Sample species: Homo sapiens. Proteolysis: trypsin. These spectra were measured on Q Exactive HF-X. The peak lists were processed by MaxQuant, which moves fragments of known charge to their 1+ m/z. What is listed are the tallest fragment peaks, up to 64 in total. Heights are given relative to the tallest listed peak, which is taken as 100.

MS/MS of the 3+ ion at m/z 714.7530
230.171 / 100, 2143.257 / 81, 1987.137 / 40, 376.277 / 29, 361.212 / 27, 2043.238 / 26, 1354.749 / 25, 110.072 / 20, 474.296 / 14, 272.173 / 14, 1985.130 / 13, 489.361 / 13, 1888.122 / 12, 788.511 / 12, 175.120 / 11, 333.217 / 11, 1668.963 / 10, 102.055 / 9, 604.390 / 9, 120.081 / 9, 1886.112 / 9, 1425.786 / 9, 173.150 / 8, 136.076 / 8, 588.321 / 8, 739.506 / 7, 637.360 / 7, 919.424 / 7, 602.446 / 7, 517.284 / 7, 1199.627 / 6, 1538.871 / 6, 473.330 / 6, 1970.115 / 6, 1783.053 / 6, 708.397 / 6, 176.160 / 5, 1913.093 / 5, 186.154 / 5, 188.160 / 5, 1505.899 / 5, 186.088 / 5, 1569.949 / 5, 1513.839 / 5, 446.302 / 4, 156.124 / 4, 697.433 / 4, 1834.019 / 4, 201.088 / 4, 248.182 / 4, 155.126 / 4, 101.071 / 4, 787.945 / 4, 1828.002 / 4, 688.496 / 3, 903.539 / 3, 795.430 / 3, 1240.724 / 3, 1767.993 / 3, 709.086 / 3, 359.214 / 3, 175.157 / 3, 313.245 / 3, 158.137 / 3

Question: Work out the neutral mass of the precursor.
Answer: The calculation (m/z − 1.00728) × 3 returns 2141.237 Da.

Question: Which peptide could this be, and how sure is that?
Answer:
  (tmt)-MIYASSK(tmt)DAIK(succ)K(tmt) | strong

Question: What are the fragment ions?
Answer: 230.17 -> whole tag; 376.28 -> y1; 361.21 -> b1; 1354.75 -> b8; 474.30 -> b2; 788.51 -> y4; 333.22 -> a1; 1668.96 -> y10; 604.39 -> y2; 1425.79 -> b9; 136.08 -> imm Y; 637.36 -> b3; 1538.87 -> b10; 708.40 -> b4; 1505.90 -> y9; 446.30 -> a2; 903.54 -> y5; 795.43 -> b5; 709.09 -> precursor-NH3^3

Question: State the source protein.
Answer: Cofilin-1 (CFL1, P23528), residues 115 to 126; it is shared, with other genes numbering 2.

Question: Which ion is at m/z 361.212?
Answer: m/z 361.212 represents b1, namely the first residue (M), charge 1+.

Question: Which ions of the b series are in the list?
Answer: b1, b2, b3, b4, b5, b8, b9 and b10.

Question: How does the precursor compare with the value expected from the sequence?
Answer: Computed m/z 714.7531, giving -0.1 ppm error.